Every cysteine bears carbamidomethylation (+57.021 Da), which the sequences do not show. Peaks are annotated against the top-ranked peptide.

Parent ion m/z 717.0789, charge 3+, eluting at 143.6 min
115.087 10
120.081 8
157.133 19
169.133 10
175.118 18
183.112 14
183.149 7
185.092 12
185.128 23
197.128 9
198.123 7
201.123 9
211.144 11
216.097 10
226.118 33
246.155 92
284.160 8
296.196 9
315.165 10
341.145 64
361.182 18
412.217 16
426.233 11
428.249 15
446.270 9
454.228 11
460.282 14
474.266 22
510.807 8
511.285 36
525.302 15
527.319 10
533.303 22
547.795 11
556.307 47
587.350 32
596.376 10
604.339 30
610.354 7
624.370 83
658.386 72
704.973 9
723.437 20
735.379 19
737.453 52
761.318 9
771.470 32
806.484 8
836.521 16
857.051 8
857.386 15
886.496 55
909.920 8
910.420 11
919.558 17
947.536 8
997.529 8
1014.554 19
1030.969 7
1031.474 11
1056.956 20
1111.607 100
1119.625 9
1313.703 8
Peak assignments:
y1 +R 175.118
y2 +A 246.155
y3 +D 361.182
y4 +L 474.266
y5 +L 587.350
y6 +A 658.386
y7 +I 771.470
y8 +D 886.496
y9 +Q 1014.554
y10 +P 1111.607
y10++ 556.307
y12 +TT 1313.703
b2 +VP 197.128
b3 +V 296.196
b6 +SGA 511.285
b7 +I 624.370
b8 +I 737.453
b9 +V 836.521
y9-NH3 997.529
y10-NH3++ 547.795
b10-H2O 919.558
a2 169.133
a7 596.376
AI-CO internal 157.133
VT-H2O internal 183.112
AI internal 185.128
PQ-CO internal 198.123
VT internal 201.123
SGA internal 216.097
PQ internal 226.118
PVS internal 284.160
VSGA internal 315.165
PQD internal 341.145
PVSGA internal 412.217
PQDI internal 454.228
PVSGAI internal 525.302
Call: VPVSGAIIVTTPQDIALLDAR [good, 90%]
Chemical formula: C96H165N25O30
Monoisotopic mass: 2148.2154 Da
Error: -0.3 ppm
Backbone bonds with an ion: 16 of 20
Stretches of unproven order: V1-P2, S4-A6

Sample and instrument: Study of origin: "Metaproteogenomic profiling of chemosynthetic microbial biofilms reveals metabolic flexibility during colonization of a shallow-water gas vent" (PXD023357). Recorded for this sample: organism: microbial mat metagenome (Epsilon- and Gammaproteobacteria); material: filamentous microbial biofilm; setting: shallow-water marine gas vent, about 3 m depth; extract: total protein, Laemmli buffer and urea, in-gel trypsin digest; method: label-free nanoLC-MS/MS, C18, Q Exactive HF, data-dependent acquisition. Enzyme used for proteolysis: trypsin.